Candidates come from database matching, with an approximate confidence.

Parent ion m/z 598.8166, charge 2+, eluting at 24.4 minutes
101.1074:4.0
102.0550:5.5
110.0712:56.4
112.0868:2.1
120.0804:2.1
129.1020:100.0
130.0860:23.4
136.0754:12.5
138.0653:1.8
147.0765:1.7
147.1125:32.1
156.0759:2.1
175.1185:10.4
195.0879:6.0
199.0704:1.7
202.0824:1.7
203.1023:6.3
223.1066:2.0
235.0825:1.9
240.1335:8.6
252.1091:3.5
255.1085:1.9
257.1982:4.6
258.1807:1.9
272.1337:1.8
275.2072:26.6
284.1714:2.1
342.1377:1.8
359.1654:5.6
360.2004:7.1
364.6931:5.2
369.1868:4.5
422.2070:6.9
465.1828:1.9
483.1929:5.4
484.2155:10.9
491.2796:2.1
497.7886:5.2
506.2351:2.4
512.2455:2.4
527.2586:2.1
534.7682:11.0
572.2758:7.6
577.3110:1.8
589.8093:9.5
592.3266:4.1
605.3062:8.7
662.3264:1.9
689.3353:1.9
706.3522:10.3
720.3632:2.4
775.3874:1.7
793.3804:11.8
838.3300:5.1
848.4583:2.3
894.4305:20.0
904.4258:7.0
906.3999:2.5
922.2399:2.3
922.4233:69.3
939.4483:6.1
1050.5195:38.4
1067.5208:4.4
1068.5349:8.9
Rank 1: SDRFVTSEKK
Conf.: 99%
Molecular formula: C51H85N15O18; Calculated mass: 1195.6197 Da; Intensity explained: 64%; Bond coverage: 8 of 9; Source protein: Protein HflC (hflC, Q9KV08); Organism: Vibrio cholerae; Stretches of unproven order: S1-D2
Interpreted peaks:
101.1074	Imm-K
102.0550	Imm-E
112.0868	Imm-R-NH3
120.0804	Imm-F
129.1020	y1-H2O
130.0860	y1-NH3
147.1125	y1
257.1982	y2-H2O
258.1807	y2-NH3
272.1337	internal DR
275.2072	y2
342.1377	b3-NH3
359.1654	b3
491.2796	y4
497.7886	y8^2
506.2351	b4
577.3110	a5
589.8093	parent-H2O^2
592.3266	y5
605.3062	b5
689.3353	b6-NH3
706.3522	b6
793.3804	b7
894.4305	a8
904.4258	b8-H2O
922.4233	b8
1050.5195	b9

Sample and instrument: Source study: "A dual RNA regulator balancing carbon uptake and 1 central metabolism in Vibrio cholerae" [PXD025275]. Sample: Vibrio cholerae O1 biovar El Tor str. N16961. Anti-FLAG co-immunoprecipitation from mid-log LB cultures; SP3 cleanup, reduction, alkylation, trypsin digestion; nanoLC on Acclaim PepMap C18 (50 cm) coupled to Q Exactive Plus; Proteome Discoverer SequestHT search. Experimental condition: material: cell lysate immunoprecipitate; genotype: wild type with SPA-tagged vcdP over-expression plasmid; treatment: anti-FLAG pull-down; medium: LB; time: mid-log phase. Proteins were subjected to digestion with trypsin. The mass spectrometer used was Q Exactive Plus, with HCD as the fragmentation method.